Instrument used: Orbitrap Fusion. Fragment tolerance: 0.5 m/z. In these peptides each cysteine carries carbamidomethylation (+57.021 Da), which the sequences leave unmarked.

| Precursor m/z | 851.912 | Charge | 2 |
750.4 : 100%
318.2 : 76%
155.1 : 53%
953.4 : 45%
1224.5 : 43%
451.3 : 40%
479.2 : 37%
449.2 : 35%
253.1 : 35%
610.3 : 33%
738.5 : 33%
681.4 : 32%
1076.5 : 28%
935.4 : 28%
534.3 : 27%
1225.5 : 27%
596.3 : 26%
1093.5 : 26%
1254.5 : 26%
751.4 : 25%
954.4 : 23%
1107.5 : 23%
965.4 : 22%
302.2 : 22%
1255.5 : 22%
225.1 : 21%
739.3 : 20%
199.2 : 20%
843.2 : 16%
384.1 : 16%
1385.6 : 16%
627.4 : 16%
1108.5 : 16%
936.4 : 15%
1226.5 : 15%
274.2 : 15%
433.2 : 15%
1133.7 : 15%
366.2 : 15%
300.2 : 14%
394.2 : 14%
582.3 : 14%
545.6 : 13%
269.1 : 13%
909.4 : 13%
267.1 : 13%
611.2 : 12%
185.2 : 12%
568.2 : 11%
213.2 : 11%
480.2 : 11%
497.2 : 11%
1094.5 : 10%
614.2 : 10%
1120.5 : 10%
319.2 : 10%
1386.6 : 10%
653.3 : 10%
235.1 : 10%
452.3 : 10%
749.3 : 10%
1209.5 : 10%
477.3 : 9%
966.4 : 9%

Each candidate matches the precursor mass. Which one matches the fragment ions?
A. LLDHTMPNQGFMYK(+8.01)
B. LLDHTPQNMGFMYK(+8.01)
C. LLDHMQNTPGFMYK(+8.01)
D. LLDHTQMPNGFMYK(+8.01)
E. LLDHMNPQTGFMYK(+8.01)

Option: C; peptide: LLDHMQNTPGFMYK(+8.01).

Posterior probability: 99%
Peak labels:
155.1  y1
199.2  a2
300.2  y2-18
318.2  y2
449.2  y3
451.3  a4
477.3  b8^2
479.2  b4
480.2  b4 13C
582.3  a5
596.3  y4
610.3  b5
611.2  b5 13C
653.3  y5
681.4  y11^2
750.4  y6
751.4  y6 13C
935.4  b8-18
953.4  b8
954.4  b8 13C
965.4  y8
966.4  y8 13C
1076.5  y9-17
1093.5  y9
1094.5  y9 13C
1107.5  b10
1108.5  b10 13C
1224.5  y10
1225.5  y10 13C
1254.5  b11
1255.5  b11 13C
1385.6  b12
1386.6  b12 13C